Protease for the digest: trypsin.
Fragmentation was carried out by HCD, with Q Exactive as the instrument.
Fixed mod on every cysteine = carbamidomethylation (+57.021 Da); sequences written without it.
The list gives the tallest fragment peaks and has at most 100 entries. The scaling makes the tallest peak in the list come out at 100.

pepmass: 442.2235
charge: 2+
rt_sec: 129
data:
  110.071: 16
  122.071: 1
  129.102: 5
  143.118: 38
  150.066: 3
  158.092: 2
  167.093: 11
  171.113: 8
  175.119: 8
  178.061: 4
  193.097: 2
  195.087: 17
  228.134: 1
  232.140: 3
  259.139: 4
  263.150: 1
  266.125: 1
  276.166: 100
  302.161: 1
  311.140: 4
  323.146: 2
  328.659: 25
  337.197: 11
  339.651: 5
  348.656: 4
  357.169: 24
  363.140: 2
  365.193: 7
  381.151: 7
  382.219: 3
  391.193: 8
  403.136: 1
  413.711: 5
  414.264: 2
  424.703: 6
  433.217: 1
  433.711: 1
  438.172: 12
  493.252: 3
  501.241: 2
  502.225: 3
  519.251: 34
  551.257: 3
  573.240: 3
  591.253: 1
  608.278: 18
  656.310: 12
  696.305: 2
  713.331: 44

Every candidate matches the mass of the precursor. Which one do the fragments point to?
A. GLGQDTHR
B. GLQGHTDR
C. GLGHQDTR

C = GLGHQDTR. b and y ion matches: 8 for A, 7 for B and 14 for C.

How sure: near certain
Annotated peaks: imm. H 110.071 | a(2) 143.118 | y(1)-NH3 158.092 | int. GH-CO 167.093 | b(2) 171.113 | y(1) 175.119 | int. GH 195.087 | b(3) 228.134 | y(2)-NH3 259.139 | int. HQ 266.125 | y(2) 276.166 | int. GHQ 323.146 | y(5)^2 328.659 | a(4) 337.197 | y(6)-NH3^2 348.656 | y(6)^2 357.169 | b(4) 365.193 | int. HQD 381.151 | y(3) 391.193 | y(7)^2 413.711 | precursor-H2O^2 433.217 | precursor-NH3^2 433.711 | int. GHQD 438.172 | b(5) 493.252 | y(4)-H2O 501.241 | y(4)-NH3 502.225 | y(4) 519.251 | b(6)-NH3 591.253 | b(6) 608.278 | y(5) 656.310 | y(6)-NH3 696.305 | y(6) 713.331